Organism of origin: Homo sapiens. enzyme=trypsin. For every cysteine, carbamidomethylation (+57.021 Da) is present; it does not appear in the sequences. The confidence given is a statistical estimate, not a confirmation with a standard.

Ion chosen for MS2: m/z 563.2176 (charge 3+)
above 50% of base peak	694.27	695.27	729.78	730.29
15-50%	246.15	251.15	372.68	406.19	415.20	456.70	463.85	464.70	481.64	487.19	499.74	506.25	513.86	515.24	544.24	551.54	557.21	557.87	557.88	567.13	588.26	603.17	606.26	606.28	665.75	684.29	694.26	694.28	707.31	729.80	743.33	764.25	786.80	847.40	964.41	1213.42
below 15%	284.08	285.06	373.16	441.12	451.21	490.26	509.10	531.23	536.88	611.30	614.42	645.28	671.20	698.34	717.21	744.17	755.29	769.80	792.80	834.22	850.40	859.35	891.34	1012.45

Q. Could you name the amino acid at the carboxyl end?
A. R, arginine.

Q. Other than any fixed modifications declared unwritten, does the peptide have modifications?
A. Yes, it is modified: phosphorylation on Y5.

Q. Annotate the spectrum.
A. [(246.15, "y(2)"), (284.08, "b(3)-NH3"), (406.19, "y(3)"), (544.24, "y(9)++"), (557.21, "precursor-H2O+++"), (588.26, "y(5)-H2O"), (606.26, "y(5)"), (665.75, "y(10)++"), (694.27, "y(11)++"), (729.78, "y(12)++"), (743.33, "y(6)"), (744.17, "b(6)-NH3"), (786.80, "y(13)++")]

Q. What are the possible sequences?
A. DNAGY[+79.9663]CALHEACAR 0.99

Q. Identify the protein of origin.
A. BCL-6 corepressor (BCOR, Q6W2J9), residues 1494 to 1507.

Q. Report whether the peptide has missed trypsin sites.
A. Missed cleavages: none.

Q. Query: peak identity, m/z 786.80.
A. m/z 786.80: y(13)++, the last 13 residues (NAGYCALHEACAR), charge 2+.

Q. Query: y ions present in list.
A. y2, y3, y5, y6, y9, y10, y11, y12 and y13.